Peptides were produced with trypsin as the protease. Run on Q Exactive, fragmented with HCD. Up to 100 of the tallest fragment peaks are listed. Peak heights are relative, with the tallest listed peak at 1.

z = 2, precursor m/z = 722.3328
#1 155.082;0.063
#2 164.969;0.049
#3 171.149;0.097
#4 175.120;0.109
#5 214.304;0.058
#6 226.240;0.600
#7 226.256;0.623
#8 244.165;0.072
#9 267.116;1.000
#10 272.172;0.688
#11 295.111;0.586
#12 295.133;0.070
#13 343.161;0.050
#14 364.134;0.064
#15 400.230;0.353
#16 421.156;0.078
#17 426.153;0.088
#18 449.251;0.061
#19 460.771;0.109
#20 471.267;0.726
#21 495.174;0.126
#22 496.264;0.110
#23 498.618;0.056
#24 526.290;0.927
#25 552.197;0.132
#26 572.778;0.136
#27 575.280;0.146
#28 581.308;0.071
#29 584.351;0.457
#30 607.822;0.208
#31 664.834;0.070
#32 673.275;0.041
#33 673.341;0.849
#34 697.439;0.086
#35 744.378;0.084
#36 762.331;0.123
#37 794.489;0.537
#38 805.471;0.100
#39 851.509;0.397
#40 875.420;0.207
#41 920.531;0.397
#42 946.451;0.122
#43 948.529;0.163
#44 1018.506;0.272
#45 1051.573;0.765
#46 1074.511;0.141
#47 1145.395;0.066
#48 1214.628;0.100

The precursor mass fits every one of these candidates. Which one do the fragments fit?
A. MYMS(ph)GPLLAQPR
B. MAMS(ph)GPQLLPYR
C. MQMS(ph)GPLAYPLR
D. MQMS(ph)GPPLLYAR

A = MYMS(ph)GPLLAQPR. The matched b and y ions number 12 for A, 1 for B, 1 for C and 1 for D.

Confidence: high
Ion assignments: a2 at 267.116; y10-H3PO4^2 at 526.290; prec-H3PO4^2 at 673.341; y10-H3PO4 at 1051.573; y4 at 471.267; y2 at 272.172; b2 at 295.111; y7 at 794.489; y5 at 584.351; y9-H3PO4 at 920.531; y8 at 851.509; y3 at 400.230; y9 at 1018.506; y11-H3PO4^2 at 607.822; b8-H3PO4 at 875.420; y10^2 at 575.280; b10-H3PO4 at 1074.511; b5-H3PO4 at 552.197; b4-H3PO4 at 495.174; b7-H3PO4 at 762.331; b9-H3PO4 at 946.451; y1 at 175.120; y9-H3PO4^2 at 460.771; y11-H3PO4 at 1214.628; b3 at 426.153; y6 at 697.439; GP internal at 155.082